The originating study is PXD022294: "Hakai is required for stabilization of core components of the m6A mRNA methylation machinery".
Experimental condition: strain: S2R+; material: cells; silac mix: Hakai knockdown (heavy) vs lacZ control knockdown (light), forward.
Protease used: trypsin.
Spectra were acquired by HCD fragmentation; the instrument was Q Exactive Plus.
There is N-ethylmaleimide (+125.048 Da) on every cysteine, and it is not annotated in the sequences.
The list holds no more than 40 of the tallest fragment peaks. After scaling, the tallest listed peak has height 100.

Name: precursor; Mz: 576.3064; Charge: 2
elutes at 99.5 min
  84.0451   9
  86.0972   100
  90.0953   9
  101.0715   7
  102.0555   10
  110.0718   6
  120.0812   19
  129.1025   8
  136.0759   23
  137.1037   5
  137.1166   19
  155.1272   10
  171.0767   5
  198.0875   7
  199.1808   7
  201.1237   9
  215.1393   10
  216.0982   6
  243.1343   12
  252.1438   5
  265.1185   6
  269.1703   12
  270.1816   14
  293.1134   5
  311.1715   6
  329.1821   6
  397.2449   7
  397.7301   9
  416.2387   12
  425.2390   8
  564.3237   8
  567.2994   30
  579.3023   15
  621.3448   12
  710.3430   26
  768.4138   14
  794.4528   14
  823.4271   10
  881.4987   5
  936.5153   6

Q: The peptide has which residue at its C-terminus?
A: K = lysine.

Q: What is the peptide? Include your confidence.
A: QSLIMYFNK[Label:13C(6)15N(2)] (99%)

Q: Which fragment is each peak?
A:
| m/z | ion |
|---|---|
| 86.0972 | imm(L/I) |
| 567.2994 | prec-H2O 2+ |
| 710.3430 | y5 |
| 136.0759 | imm(Y) |
| 120.0812 | imm(F) |
| 137.1166 | y1-H2O |
| 579.3023 | y4 |
| 269.1703 | y2 |
| 416.2387 | y3 |
| 823.4271 | y6 |
| 155.1272 | y1 |
| 84.0451 | imm(Q-NH3) |
| 201.1237 | SL internal |
| 425.2390 | b4-NH3 |
| 101.0715 | a1 |
| 198.0875 | b2-H2O |
| 216.0982 | b2 |
| 936.5153 | y7 |
| 311.1715 | b3-H2O |
| 329.1821 | b3 |
| 252.1438 | y2-NH3 |

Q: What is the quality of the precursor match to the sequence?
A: Calculated m/z: 576.3041; error: +4.0 ppm.

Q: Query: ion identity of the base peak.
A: The peak at m/z 86.0972 is the ion imm(L/I), which here means the immonium ion of leucine or isoleucine.